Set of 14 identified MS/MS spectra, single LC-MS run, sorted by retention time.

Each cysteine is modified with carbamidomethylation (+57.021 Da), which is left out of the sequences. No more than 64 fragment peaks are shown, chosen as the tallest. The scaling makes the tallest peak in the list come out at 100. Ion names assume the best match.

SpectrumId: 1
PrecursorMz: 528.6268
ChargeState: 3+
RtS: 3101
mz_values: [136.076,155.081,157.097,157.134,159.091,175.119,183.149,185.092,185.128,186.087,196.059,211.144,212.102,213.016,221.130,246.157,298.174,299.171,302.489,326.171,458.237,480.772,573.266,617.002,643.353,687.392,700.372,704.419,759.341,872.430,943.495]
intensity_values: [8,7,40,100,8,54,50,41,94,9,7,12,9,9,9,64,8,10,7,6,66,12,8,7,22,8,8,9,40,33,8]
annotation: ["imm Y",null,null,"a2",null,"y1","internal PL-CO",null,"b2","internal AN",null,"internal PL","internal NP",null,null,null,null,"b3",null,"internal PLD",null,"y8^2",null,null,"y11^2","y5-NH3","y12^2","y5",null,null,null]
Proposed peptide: LANPLDGQAPYLRR
Estimated confidence: probable, 90%
Mods: none | Explained intensity: 53% | Order not fixed by the main ion series: L1-A2, P4-D6, G7-A9, P10-R13

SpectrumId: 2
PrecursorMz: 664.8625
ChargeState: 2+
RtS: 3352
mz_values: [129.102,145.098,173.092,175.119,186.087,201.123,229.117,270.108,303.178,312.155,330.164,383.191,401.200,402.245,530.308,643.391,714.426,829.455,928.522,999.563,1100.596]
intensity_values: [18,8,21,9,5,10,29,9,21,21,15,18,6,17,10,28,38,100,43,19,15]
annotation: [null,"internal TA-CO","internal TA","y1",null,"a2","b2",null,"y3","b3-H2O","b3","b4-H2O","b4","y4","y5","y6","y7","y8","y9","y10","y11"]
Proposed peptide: LDTAVDALQVGAR
Estimated confidence: confident, 99%
Mods: none | Explained intensity: 93% | Order not fixed by the main ion series: L1-D2, G11-A12

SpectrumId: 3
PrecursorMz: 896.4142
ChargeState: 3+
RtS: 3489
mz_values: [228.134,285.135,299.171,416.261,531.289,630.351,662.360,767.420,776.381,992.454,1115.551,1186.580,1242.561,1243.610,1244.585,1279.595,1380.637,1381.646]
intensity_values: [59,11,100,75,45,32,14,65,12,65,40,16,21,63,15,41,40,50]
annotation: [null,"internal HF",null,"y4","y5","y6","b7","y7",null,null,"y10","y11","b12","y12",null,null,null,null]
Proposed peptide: SAVGPIHFACSDMAGAGYQHVDGAIR
Estimated confidence: probable, 90%
Mods: only the fixed ones | Explained intensity: 50% | Order not fixed by the main ion series: S1-H7, F8-D12, M13-A14, G17-Q19, G23-R26
Probable co-eluting peptide: LNALTSSLSEATEQEAK/2 at m/z 896.46, with 228.134 b2, 299.171 b3, 776.381 y7, 992.454 y9, 1279.595 y12, 1380.637 y13

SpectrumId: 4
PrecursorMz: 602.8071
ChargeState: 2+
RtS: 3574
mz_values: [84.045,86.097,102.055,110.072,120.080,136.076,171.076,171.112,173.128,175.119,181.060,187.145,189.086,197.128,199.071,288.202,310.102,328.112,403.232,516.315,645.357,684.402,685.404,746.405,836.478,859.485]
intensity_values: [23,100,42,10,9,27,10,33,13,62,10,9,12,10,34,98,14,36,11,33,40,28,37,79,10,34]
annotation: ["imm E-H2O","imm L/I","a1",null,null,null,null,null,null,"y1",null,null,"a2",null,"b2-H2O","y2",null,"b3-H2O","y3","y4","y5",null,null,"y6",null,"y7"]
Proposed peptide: ESELTELDLR
Estimated confidence: confident, 99%
Mods: none | Explained intensity: 73% | Order not fixed by the main ion series: E1-E3

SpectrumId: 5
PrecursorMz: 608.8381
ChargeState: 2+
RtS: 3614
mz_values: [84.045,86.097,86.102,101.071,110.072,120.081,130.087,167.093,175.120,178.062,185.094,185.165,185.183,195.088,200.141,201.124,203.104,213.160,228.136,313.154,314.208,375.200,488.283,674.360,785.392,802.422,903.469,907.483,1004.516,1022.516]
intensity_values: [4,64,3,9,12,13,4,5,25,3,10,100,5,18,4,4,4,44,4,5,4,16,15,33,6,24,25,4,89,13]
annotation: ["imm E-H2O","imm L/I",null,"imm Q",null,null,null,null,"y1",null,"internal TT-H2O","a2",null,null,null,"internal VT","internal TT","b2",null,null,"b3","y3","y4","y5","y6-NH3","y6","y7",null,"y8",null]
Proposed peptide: LVTTQWLAER
Estimated confidence: confident, 99%
Mods: none | Explained intensity: 84% | Order not fixed by the main ion series: L1-V2, A8-E9

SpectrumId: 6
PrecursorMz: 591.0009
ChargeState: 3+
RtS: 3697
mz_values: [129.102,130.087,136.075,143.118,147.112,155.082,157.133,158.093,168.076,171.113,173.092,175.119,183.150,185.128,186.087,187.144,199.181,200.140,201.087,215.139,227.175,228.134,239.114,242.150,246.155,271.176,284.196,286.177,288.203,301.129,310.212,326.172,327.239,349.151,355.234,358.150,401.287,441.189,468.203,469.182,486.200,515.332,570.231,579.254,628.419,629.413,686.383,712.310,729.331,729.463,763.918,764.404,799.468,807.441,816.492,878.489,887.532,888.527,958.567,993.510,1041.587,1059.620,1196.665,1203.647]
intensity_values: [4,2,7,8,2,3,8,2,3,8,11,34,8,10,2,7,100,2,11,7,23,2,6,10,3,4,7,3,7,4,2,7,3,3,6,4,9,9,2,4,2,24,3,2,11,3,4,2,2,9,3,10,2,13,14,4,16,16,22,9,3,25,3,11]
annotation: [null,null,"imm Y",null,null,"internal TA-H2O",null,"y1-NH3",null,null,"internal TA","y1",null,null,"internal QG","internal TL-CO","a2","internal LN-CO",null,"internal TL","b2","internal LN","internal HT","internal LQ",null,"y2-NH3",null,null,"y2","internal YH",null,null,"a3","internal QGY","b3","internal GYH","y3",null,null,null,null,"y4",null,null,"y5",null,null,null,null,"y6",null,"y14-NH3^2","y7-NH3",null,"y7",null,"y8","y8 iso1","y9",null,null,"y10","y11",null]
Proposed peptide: LLQGYHTAASTLNLIR
Estimated confidence: confident, 99%
Mods: none | Explained intensity: 72% | Order not fixed by the main ion series: G4-Y5

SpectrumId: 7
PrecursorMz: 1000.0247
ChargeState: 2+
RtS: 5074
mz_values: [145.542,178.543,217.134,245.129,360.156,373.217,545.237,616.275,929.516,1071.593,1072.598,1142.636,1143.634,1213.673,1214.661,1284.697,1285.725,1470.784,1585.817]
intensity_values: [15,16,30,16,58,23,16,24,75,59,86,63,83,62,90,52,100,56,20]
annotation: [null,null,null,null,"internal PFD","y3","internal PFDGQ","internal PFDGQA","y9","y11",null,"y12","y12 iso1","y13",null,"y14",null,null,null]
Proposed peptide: VAPFDGQAAAAAGPFLAAPTR
Estimated confidence: probable, 90%
Mods: none | Explained intensity: 55% | Order not fixed by the main ion series: V1-Q7, G13-A18, P19-R21

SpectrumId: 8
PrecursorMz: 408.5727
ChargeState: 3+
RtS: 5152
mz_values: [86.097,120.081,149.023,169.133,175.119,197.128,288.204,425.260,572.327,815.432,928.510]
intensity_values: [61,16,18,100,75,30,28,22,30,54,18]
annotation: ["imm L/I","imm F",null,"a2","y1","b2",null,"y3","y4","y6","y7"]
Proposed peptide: VPVLGWFLHR
Estimated confidence: confident, 99%
Mods: none | Explained intensity: 90% | Order not fixed by the main ion series: V1-P2, G5-W6, L8-H9

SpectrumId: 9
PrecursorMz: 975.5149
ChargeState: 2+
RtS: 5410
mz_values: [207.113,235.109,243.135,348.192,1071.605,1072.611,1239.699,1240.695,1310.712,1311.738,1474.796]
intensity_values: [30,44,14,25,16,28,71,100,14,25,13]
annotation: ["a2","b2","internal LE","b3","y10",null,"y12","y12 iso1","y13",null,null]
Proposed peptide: SFLEYAPAPESTAVLNLK
Estimated confidence: probable, 90%
Mods: none | Explained intensity: 83% | Order not fixed by the main ion series: S1-F2, E4-Y5, P7-A8, P9-K18

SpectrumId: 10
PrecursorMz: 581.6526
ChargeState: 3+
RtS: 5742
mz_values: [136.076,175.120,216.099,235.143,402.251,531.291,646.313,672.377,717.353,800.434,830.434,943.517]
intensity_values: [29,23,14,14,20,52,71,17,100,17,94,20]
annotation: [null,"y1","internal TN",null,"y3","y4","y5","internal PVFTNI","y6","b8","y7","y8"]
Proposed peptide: AGPVFTNILLADEINR
Estimated confidence: probable, 90%
Mods: none | Explained intensity: 91% | Order not fixed by the main ion series: A1-I8, I14-N15

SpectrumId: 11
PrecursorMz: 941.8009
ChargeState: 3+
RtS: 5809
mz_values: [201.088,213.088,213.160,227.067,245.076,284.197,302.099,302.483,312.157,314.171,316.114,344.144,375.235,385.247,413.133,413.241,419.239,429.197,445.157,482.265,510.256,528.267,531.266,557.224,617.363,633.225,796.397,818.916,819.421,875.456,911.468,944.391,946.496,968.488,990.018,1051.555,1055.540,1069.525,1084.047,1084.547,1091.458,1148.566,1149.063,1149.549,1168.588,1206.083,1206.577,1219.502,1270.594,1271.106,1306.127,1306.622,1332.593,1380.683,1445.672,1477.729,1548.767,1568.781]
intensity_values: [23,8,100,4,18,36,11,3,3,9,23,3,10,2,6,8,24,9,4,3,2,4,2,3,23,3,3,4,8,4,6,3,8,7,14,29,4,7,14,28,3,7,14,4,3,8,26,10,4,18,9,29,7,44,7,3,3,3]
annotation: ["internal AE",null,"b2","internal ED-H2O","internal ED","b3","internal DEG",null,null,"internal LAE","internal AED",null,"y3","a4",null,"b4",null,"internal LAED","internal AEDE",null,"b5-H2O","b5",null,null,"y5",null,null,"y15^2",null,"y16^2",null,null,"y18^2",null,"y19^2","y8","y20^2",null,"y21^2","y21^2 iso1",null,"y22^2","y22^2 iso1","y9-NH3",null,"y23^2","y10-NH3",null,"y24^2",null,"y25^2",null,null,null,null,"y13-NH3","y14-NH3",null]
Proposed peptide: VLAEDEGMSAALAATAVGDYRDLETVR
Estimated confidence: confident, 99%
Mods: none | Explained intensity: 68% | Order not fixed by the main ion series: V1-L2, A13-D19, Y20-D22, L23-E24, T25-R27
Probable co-eluting peptide: GFASIHESDM[Oxidation]QLIPDVTTAYVDPFR/3 at m/z 942.45, with 419.239 y3, 796.397 y6, 968.488 y8, 1069.525 y9, 1219.502 b11, 1332.593 b12, 1380.683 y12, 1445.672 b13

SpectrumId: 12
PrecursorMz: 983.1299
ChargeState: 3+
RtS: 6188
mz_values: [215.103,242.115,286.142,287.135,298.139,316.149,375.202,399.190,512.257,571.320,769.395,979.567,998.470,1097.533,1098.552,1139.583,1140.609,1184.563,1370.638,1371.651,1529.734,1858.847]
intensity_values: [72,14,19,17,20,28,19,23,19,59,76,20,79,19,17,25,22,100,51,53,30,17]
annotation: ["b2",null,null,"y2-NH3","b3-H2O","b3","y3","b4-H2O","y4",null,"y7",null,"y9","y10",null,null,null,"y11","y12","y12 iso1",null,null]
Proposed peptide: DVTTGQFLDIAEESAWSVNDGSLHAER
Estimated confidence: probable, 90%
Mods: none | Explained intensity: 72% | Order not fixed by the main ion series: D1-V2, T4-A15, N19-D20, G21-L23, A25-R27

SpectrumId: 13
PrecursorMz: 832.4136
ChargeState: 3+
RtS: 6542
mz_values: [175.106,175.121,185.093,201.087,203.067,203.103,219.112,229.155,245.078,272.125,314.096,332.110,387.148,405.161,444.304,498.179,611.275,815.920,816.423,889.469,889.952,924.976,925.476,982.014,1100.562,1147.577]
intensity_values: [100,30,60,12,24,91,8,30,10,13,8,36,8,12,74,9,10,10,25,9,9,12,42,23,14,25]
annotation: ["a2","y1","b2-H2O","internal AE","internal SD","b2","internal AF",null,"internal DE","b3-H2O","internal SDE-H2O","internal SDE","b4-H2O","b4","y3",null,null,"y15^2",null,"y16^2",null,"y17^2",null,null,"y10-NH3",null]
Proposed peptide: TTSDELAFAEAELGESLTADLRR
Estimated confidence: probable, 90%
Mods: none | Explained intensity: 75% | Order not fixed by the main ion series: S3-D4, E5-L6, A9-D20, L21-R22

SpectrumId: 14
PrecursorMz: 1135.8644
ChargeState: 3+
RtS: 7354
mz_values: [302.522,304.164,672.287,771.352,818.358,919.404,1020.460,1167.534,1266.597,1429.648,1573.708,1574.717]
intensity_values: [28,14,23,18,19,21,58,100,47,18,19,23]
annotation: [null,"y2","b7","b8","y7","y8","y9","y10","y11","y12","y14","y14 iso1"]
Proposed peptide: VADEDAAVELANDTTFGLGSYVFTTDAEQAER
Estimated confidence: probable, 90%
Mods: none | Explained intensity: 93% | Order not fixed by the main ion series: V1-A7, E9-L18, G19-S20, D26-A30, E31-R32

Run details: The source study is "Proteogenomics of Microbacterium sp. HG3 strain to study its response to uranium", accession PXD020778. Organism of origin: Microbacterium sp. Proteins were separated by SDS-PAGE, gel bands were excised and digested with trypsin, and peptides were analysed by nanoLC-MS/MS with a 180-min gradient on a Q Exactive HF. The sample: strain: HG3. Enzyme used for proteolysis: trypsin. The spectra were recorded on Q Exactive HF.